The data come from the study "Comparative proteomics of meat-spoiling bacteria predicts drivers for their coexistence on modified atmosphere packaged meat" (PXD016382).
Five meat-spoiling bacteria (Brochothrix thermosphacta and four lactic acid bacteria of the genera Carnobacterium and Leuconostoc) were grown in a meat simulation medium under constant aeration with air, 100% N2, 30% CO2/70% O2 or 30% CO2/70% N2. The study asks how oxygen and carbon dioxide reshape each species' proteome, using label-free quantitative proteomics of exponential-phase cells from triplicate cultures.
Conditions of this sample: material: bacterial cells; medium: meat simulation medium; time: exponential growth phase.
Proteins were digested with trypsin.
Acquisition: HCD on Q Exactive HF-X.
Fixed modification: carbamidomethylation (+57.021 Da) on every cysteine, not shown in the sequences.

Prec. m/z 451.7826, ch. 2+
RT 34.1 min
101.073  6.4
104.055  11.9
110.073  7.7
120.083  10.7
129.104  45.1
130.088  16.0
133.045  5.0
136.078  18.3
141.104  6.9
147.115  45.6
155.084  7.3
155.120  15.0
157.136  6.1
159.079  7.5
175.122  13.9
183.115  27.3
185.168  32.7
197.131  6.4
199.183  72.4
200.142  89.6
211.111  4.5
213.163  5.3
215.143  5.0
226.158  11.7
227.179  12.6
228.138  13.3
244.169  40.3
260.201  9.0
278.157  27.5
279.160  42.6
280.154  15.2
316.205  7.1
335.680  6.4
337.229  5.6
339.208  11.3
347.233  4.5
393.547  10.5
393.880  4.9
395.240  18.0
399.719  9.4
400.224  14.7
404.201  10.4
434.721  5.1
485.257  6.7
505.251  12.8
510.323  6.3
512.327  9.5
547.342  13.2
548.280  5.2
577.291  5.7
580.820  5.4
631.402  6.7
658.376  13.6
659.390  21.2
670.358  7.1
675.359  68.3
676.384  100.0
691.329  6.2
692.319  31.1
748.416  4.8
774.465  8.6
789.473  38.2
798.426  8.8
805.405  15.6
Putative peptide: LIERFPK, probability 0.99
PTMs: none; Formula: C43H71N11O10; Monoisotopic mass: 901.5385 Da; Mass error: +13.4 ppm; Backbone bonds with an ion: 6 of 6; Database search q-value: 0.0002; From protein: D-alanine--D-alanyl carrier protein ligase (dltA, A0A1D2LZF9); Protein positions: 282-288; Protein's organism: Brochothrix thermosphacta
Ions assigned: 676.384 -> y5, 199.183 -> a2, 147.115 -> y1, 129.104 -> y1-H2O, 244.169 -> y2, 789.473 -> y6, 395.240 -> y6++, 130.088 -> y1-NH3, 658.376 -> y5-H2O, 547.342 -> y4, 227.179 -> b2, 226.158 -> y2-H2O, 120.083 -> immonium F, 512.327 -> b4